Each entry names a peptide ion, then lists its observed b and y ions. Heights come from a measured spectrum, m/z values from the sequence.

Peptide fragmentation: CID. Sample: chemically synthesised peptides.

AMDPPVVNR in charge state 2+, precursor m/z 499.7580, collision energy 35
{175.119, 27%} "y1"
{203.085, 13%} "b2"
{244.153, 4%} "y4++"
{289.162, 5%} "y2"
{292.679, 4%} "y5++"
{318.112, 24%} "b3"
{341.206, 100%} "y6++"
{388.230, 6%} "y3"
{398.719, 50%} "y7++"
{415.165, 4%} "b4"
{464.239, 7%} "y8++"
{487.299, 6%} "y4"
{512.217, 11%} "b5"
{584.352, 10%} "y5"
{611.286, 6%} "b6"
{681.404, 42%} "y6"
{710.354, 6%} "b7"
{796.431, 45%} "y7"
{824.397, 14%} "b8"

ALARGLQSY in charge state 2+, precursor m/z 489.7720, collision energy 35
{182.081, 22%} "y1"
{185.128, 8%} "b2"
{206.637, 1%} "b4++"
{235.148, 1%} "b5++"
{256.166, 2%} "b3"
{269.113, 63%} "y2"
{291.690, 1%} "b6++"
{355.719, 4%} "b7++"
{362.193, 3%} "y6++"
{397.172, 16%} "y3"
{397.711, 16%} "y7++"
{399.235, 25%} "b8++"
{412.267, 10%} "b4"
{454.253, 3%} "y8++"
{469.288, 2%} "b5"
{510.256, 1%} "y4"
{567.277, 4%} "y5"
{582.372, 41%} "b6"
{710.431, 100%} "b7"
{723.378, 5%} "y6"
{794.416, 29%} "y7"
{797.463, 36%} "b8"
{907.500, 1%} "y8"

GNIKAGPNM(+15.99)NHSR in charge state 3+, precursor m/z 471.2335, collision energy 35
{172.072, 7%} "b2"
{175.119, 1%} "y1"
{200.109, 1%} "y3++"
{207.129, 1%} "b4++"
{257.130, 4%} "y4++"
{262.151, 5%} "y2"
{271.158, 1%} "b6++"
{285.156, 4%} "b3"
{319.685, 1%} "b7++"
{330.648, 2%} "y5++"
{376.706, 4%} "b8++"
{387.669, 1%} "y6++"
{399.210, 5%} "y3"
{413.251, 2%} "b4"
{436.196, 8%} "y7++"
{450.224, 100%} "b9++"
{464.706, 27%} "y8++"
{484.288, 4%} "b5"
{500.225, 27%} "y9++"
{507.245, 1%} "b10++"
{513.253, 6%} "y4"
{541.309, 3%} "b6"
{564.272, 40%} "y10++"
{575.775, 4%} "b11++"
{619.291, 2%} "b12++"
{620.814, 22%} "y11++"
{638.362, 1%} "b7"
{660.288, 2%} "y5"
{752.405, 2%} "b8"
{774.331, 1%} "y6"
{871.384, 1%} "y7"
{899.440, 1%} "b9"
{928.405, 1%} "y8"
{999.443, 1%} "y9"
{1013.483, 1%} "b10"

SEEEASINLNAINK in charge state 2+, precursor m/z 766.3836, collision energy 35
{217.082, 1%} "b2"
{261.156, 18%} "y2"
{346.124, 5%} "b3"
{374.240, 13%} "y3"
{445.277, 20%} "y4"
{450.269, 1%} "y8++"
{475.167, 8%} "b4"
{493.785, 1%} "y9++"
{529.304, 2%} "y10++"
{546.204, 16%} "b5"
{559.320, 38%} "y5"
{593.825, 1%} "y11++"
{633.236, 12%} "b6"
{658.346, 19%} "y12++"
{672.404, 23%} "y6"
{746.320, 12%} "b7"
{786.447, 100%} "y7"
{860.363, 6%} "b8"
{899.531, 37%} "y8"
{973.447, 20%} "b9"
{986.563, 72%} "y9"
{1057.600, 29%} "y10"
{1087.490, 10%} "b10"
{1158.527, 13%} "b11"
{1186.643, 10%} "y11"
{1271.611, 22%} "b12"
{1315.685, 4%} "y12"
{1385.654, 9%} "b13"

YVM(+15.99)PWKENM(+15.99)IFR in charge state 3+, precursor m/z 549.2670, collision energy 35
{175.119, 1%} "y1"
{218.139, 1%} "y3++"
{263.139, 8%} "b2"
{291.657, 1%} "y4++"
{322.187, 2%} "y2"
{348.679, 1%} "y5++"
{410.174, 18%} "b3"
{411.204, 6%} "b6++"
{413.200, 1%} "y6++"
{435.271, 3%} "y3"
{475.726, 1%} "b7++"
{477.247, 2%} "y7++"
{507.227, 1%} "b4"
{570.287, 2%} "y8++"
{582.307, 1%} "y4"
{606.265, 2%} "b9++"
{618.813, 100%} "y9++"
{692.331, 83%} "y10++"
{693.307, 27%} "b5"
{696.350, 1%} "y5"
{736.341, 1%} "b11++"
{741.865, 4%} "y11++"
{821.401, 1%} "b6"
{825.392, 2%} "y6"
{950.444, 1%} "b7"
{953.487, 1%} "y7"
{1064.487, 1%} "b8"
{1139.567, 1%} "y8"
{1211.522, 1%} "b9"
{1236.619, 1%} "y9"

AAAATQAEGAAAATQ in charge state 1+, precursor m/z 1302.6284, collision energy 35
{386.203, 1%} "b5"
{461.235, 1%} "y5"
{514.262, 1%} "b6"
{585.299, 4%} "b7"
{589.294, 6%} "y7"
{714.342, 14%} "b8"
{718.337, 9%} "y8"
{771.363, 22%} "b9"
{789.374, 10%} "y9"
{842.400, 56%} "b10"
{913.437, 82%} "b11"
{917.432, 5%} "y10"
{984.474, 100%} "b12"
{1018.480, 5%} "y11"
{1055.512, 98%} "b13"
{1089.517, 3%} "y12"
{1156.559, 81%} "b14"
{1160.554, 6%} "y13"
{1231.591, 2%} "y14"

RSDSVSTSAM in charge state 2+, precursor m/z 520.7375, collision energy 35
{150.058, 9%} "y1"
{221.095, 14%} "y2"
{244.140, 2%} "b2"
{273.138, 1%} "b5++"
{308.127, 9%} "y3"
{359.167, 3%} "b3"
{367.177, 3%} "b7++"
{409.175, 10%} "y4"
{410.693, 6%} "b8++"
{446.199, 42%} "b4"
{446.212, 42%} "b9++"
{496.207, 28%} "y5"
{545.268, 27%} "b5"
{595.276, 4%} "y6"
{632.300, 13%} "b6"
{682.308, 2%} "y7"
{733.348, 29%} "b7"
{797.335, 2%} "y8"
{820.380, 41%} "b8"
{884.367, 1%} "y9"
{891.417, 100%} "b9"

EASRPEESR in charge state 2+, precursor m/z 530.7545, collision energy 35
{175.119, 35%} "y1"
{201.087, 4%} "b2"
{262.151, 100%} "y2"
{271.140, 2%} "b5++"
{288.119, 8%} "b3"
{309.148, 3%} "y5++"
{335.661, 1%} "b6++"
{387.199, 6%} "y6++"
{391.194, 23%} "y3"
{400.183, 4%} "b7++"
{430.715, 18%} "y7++"
{444.220, 15%} "b4"
{466.233, 54%} "y8++"
{520.236, 4%} "y4"
{541.273, 3%} "b5"
{617.289, 43%} "y5"
{670.315, 23%} "b6"
{773.390, 9%} "y6"
{799.358, 96%} "b7"
{860.422, 7%} "y7"
{886.390, 15%} "b8"
{931.459, 1%} "y8"

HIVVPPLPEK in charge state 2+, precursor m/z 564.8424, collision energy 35
{251.150, 42%} "b2"
{273.674, 1%} "b5++"
{276.155, 1%} "y2"
{292.176, 1%} "y5++"
{322.200, 1%} "b6++"
{340.703, 1%} "y6++"
{350.219, 13%} "b3"
{373.208, 20%} "y3"
{378.742, 1%} "b7++"
{390.237, 1%} "y7++"
{427.268, 1%} "b8++"
{449.287, 27%} "b4"
{486.292, 1%} "y4"
{546.340, 7%} "b5"
{583.345, 2%} "y5"
{643.393, 1%} "b6"
{680.398, 48%} "y6"
{756.477, 20%} "b7"
{779.466, 23%} "y7"
{853.529, 1%} "b8"
{878.535, 100%} "y8"
{982.572, 3%} "b9"
{991.619, 12%} "y9"

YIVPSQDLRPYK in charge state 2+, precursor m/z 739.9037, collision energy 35
{277.155, 17%} "b2"
{310.176, 2%} "y2"
{376.223, 6%} "b3"
{396.224, 2%} "y6++"
{407.229, 7%} "y3"
{460.253, 6%} "y7++"
{473.276, 1%} "b4"
{552.296, 100%} "y9++"
{560.308, 5%} "b5"
{563.330, 7%} "y4"
{585.319, 3%} "b10++"
{601.830, 56%} "y10++"
{658.372, 11%} "y11++"
{666.851, 9%} "b11++"
{676.414, 24%} "y5"
{688.366, 7%} "b6"
{791.441, 4%} "y6"
{803.393, 4%} "b7"
{916.477, 4%} "b8"
{919.500, 23%} "y7"
{1006.532, 6%} "y8"
{1072.579, 11%} "b9"
{1103.584, 57%} "y9"
{1169.631, 1%} "b10"
{1202.653, 7%} "y10"
{1315.737, 1%} "y11"
{1332.695, 3%} "b11"

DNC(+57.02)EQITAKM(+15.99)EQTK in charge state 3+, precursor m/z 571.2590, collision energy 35
{230.077, 6%} "b2"
{248.160, 1%} "y2"
{253.134, 1%} "y4++"
{326.652, 1%} "y5++"
{376.219, 1%} "y3"
{390.108, 6%} "b3"
{390.700, 6%} "y6++"
{426.218, 9%} "y7++"
{476.742, 31%} "y8++"
{505.262, 1%} "y4"
{519.150, 1%} "b4"
{530.740, 1%} "b9++"
{533.284, 23%} "y9++"
{597.313, 15%} "y10++"
{604.258, 1%} "b10++"
{647.209, 1%} "b5"
{652.297, 5%} "y5"
{661.835, 47%} "y11++"
{668.779, 1%} "b11++"
{732.808, 1%} "b12++"
{741.850, 100%} "y12++"
{760.293, 1%} "b6"
{780.392, 1%} "y6"
{783.332, 1%} "b13++"
{798.871, 1%} "y13++"
{851.429, 1%} "y7"
{861.341, 1%} "b7"
{932.378, 1%} "b8"
{952.477, 1%} "y8"
{1060.473, 1%} "b9"